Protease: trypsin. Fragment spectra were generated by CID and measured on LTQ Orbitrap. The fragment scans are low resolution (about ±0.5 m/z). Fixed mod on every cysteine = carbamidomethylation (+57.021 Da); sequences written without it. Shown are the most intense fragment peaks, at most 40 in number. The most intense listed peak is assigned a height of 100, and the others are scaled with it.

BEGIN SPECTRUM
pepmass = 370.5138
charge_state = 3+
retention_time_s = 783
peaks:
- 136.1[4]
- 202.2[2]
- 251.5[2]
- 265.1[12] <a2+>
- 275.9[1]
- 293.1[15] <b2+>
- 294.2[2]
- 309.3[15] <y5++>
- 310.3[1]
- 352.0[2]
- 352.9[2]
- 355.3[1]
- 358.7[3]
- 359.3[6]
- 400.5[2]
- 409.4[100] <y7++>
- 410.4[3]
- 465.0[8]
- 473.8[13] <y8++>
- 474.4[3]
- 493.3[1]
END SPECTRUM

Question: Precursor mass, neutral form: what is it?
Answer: By the relation M = (m/z − 1.00728) × 3, M is 1108.520 Da.

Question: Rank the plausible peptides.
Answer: YEAEDKAQR
Probability correct: 98%

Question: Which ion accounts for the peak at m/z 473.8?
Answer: m/z 473.8 is due to y8++, that is, the last 8 residues (EAEDKAQR), charge 2+.

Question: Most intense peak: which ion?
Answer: The m/z 409.4 peak is y7++, meaning the last 7 residues (AEDKAQR), charge 2+.